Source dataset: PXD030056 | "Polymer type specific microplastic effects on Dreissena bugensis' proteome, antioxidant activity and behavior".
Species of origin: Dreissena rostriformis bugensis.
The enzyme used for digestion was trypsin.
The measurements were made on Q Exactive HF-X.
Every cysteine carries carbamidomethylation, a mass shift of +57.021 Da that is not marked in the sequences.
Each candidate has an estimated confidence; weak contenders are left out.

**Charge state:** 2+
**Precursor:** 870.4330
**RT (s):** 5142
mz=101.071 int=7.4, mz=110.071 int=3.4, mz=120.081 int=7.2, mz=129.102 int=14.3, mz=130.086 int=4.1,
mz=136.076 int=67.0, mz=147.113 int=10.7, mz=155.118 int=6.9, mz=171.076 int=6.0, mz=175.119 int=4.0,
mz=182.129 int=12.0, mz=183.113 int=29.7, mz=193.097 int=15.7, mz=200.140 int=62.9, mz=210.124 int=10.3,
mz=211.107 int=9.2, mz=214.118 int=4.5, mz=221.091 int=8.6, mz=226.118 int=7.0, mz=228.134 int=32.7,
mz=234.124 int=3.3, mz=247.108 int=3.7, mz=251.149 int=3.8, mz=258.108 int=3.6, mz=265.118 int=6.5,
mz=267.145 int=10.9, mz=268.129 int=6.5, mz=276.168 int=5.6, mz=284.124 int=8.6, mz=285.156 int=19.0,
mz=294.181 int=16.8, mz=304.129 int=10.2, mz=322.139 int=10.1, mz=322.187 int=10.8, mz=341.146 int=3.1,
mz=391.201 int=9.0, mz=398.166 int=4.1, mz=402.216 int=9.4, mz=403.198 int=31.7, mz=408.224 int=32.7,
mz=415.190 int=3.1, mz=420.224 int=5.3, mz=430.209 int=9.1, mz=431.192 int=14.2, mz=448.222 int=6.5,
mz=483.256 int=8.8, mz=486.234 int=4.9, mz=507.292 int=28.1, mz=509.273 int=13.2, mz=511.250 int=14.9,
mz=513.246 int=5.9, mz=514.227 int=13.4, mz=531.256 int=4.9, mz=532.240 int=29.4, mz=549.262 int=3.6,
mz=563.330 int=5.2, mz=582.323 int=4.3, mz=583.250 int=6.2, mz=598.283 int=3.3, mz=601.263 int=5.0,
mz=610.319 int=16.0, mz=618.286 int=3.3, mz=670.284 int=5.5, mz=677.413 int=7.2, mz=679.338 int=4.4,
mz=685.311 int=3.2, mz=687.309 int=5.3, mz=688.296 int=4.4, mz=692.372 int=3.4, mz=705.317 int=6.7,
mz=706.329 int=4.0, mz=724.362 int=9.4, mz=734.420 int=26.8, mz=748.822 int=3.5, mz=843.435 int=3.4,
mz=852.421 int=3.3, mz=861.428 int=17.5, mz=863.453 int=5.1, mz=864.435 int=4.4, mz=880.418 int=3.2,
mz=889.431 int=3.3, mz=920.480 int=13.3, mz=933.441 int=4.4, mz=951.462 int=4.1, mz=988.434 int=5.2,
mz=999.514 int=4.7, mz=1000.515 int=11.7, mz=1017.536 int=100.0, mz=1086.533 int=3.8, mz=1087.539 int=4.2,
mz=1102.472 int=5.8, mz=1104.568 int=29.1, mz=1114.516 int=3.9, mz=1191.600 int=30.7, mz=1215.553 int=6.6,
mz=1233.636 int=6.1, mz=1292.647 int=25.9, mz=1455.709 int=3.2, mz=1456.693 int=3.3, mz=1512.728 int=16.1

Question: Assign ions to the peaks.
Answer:
| m/z | ion |
|---|---|
| 147.113 | y1 +K |
| 294.181 | y2 +F |
| 408.224 | y3 +N |
| 507.292 | y4 +V |
| 734.420 | y7 +GGI |
| 920.480 | y9 +GE |
| 1017.536 | y10 +P |
| 509.273 | y10++ |
| 1104.568 | y11 +S |
| 1191.600 | y12 +S |
| 1292.647 | y13 +T |
| 1455.709 | y14 +Y |
| 1512.728 | y15 +G |
| 228.134 | b2 +QV |
| 285.156 | b3 +G |
| 448.222 | b4 +Y |
| 549.262 | b5 +T |
| 129.102 | y1-H2O |
| 130.086 | y1-NH3 |
| 276.168 | y2-H2O |
| 391.201 | y3-NH3 |
| 1000.515 | y10-NH3 |
| 1087.539 | y11-NH3 |
| 210.124 | b2-H2O |
| 211.107 | b2-NH3 |
| 267.145 | b3-H2O |
| 268.129 | b3-NH3 |
| 430.209 | b4-H2O |
| 431.192 | b4-NH3 |
| 531.256 | b5-H2O |
| 532.240 | b5-NH3 |
| 618.286 | b6-H2O |
| 705.317 | b7-H2O |
| 988.434 | b10-H2O |
| 1102.472 | b12-H2O |
| 1215.553 | b13-H2O |
| 101.071 | a1 |
| 200.140 | a2 |
| 420.224 | a4 |
| 861.428 | precursor-H2O++ |
| 193.097 | GY-CO internal |
| 214.118 | VN internal |
| 221.091 | GY internal |
| 247.108 | YT-H2O internal |
| 265.118 | YT internal |
| 284.124 | PGE internal |
| 304.129 | GYT-H2O internal |
| 322.139 | GYT internal |
| 341.146 | PGEG internal |
| 398.166 | PGEGG internal |
| 511.250 | PGEGGI internal |
| 120.081 | Imm-F |
| 136.076 | Imm-Y |

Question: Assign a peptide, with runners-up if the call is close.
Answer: QVGYTSSPGEGGIVNFK [confident, 99%]

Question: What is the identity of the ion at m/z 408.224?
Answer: The ion y3 gives the peak at m/z 408.224; it corresponds to the last 3 residues (NFK), charge 1+.